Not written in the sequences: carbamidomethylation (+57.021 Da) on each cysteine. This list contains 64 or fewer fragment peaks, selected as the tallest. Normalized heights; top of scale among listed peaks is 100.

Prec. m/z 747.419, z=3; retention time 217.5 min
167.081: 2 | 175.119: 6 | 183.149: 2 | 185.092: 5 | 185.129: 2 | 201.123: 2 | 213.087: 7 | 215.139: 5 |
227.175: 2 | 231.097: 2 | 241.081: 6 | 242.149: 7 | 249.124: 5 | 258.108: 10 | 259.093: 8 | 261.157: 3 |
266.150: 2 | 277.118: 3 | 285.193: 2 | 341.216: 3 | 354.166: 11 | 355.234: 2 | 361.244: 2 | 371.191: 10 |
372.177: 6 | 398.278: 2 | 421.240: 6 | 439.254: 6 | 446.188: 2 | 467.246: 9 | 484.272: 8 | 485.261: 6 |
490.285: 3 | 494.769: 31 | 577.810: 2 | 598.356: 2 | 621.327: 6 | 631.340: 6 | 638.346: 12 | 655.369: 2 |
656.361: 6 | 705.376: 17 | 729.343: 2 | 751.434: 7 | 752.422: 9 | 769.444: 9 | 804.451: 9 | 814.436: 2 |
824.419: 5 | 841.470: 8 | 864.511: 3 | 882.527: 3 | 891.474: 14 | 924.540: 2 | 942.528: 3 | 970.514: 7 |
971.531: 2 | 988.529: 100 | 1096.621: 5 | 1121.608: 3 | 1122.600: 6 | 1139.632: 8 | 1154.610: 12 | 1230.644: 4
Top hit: EELLK[Carbamyl]ILQELPSVSQETLK, 0.99
Elemental formula: C99H170N24O34 | Matched intensity: 77% | Bond coverage: 14 of 18 | From protein: Protein IWS1 homolog (IWS1, Q96ST2) | Measured neutral mass: 2239.235 Da
Assigned peaks:
* 988.529 = y9
* 494.769 = y9(2+)
* 705.376 = y6
* 891.474 = y8
* 638.346 = b5-H2O
* 354.166 = b3-H2O
* 258.108 = QE internal
* 371.191 = LQE internal
* 769.444 = b6
* 804.451 = y7
* 752.422 = b6-NH3
* 467.246 = b4-H2O
* 1139.632 = b9
* 484.272 = ILQE internal
* 259.093 = b2
* 242.149 = LQ internal
* 970.514 = y9-H2O
* 751.434 = b6-H2O
* 372.177 = b3
* 1122.600 = b9-NH3
* 656.361 = b5
* 241.081 = b2-H2O
* 485.261 = b4
* 215.139 = TL internal
* 185.092 = PS internal
* 1230.644 = y11
* 490.285 = y4
* 882.527 = b7
* 864.511 = b7-H2O
* 1121.608 = b9-H2O
* 285.193 = LK[Carbamyl] internal
* 361.244 = y3
* 398.278 = LLK[Carbamyl] internal
* 227.175 = LL internal
* 231.097 = a2
* 446.188 = SQET internal
* 167.081 = PS-H2O internal
* 355.234 = ILQ internal

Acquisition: Derived from Homo sapiens. The sample: strain: LoVo. Protein digestion was performed with trypsin. MS2 fragmentation method: HCD.